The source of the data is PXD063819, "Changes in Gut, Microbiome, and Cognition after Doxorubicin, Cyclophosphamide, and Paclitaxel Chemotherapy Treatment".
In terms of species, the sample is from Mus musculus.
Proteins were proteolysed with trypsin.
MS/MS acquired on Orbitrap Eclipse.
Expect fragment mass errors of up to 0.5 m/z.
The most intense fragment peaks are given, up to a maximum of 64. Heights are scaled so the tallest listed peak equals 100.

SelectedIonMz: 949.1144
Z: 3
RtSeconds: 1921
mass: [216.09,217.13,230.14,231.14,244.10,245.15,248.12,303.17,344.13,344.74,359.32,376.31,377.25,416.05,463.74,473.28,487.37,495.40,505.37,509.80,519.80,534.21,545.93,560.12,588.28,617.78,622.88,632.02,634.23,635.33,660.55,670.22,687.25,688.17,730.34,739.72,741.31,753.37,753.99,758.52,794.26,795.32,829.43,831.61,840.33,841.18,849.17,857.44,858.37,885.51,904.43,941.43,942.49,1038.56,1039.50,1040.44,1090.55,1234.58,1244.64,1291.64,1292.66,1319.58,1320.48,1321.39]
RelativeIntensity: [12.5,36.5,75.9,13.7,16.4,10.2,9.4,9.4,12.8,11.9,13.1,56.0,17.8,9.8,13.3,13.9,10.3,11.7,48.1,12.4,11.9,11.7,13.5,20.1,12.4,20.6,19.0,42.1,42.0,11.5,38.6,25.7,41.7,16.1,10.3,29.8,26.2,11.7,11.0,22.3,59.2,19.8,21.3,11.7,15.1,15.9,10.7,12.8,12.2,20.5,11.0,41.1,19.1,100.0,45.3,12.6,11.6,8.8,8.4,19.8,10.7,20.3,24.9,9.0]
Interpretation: [TMT6plex]-ERGDAVC[Carbamidomethyl]TGSGWSSQPFC[Carbamidomethyl]EEK[TMT6plex] - 99%
Bond coverage: 13 of 20 | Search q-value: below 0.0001 | Source protein: Complement factor H (Cfh, P06909) | Observed mass: 2844.321 Da
Annotated peaks:
b4(2+)	344.13
b1 or y1-NH3	359.32
y1	376.31
y1 iso1	377.25
a2 or y2-H2O	487.37
y2	505.37
y6(2+)	519.80
b9(2+)	588.28
b10-H2O(2+)	622.88
b10(2+)	632.02
y3	634.23
y3 iso1	635.33
b11(2+)	660.55
b4-NH3	670.22
b4	687.25
b4 iso1	688.17
a5	730.34
b5-NH3	741.31
b12(2+)	753.37
b5	758.52
y4	794.26
y4 iso1	795.32
b14(2+) or b6-NH3	840.33
b6	857.44
b15(2+)	904.43
y5	941.43
y5 iso1	942.49
y6	1038.56
y6 iso1	1039.50
a8	1090.55
b11	1319.58